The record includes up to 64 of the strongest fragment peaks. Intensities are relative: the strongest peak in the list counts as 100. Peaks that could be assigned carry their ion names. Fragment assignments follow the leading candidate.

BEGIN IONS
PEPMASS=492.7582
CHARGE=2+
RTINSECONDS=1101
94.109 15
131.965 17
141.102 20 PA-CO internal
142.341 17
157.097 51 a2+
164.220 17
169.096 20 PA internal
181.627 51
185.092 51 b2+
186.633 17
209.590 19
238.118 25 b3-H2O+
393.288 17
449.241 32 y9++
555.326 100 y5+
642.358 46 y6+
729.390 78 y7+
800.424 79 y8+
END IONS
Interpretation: SPASSPSPVR, probability 99%
Elemental formula: C41H69N13O15
Calculated mass: 983.5036 Da
Precursor mass error: -1.8 ppm
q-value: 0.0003
Measured neutral mass: 983.502 Da
Order taken from the database: P6-R10

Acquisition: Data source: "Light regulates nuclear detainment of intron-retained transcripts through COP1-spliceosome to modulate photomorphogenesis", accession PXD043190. Sample from Arabidopsis thaliana. Conditions of this sample: genotype: DCS2 overexpression (YFP tag); treatment: immunoprecipitation bait DCS2 (YFP tag). Protein digestion was performed with trypsin. The instrument in this experiment was Orbitrap Fusion; ions were fragmented by HCD.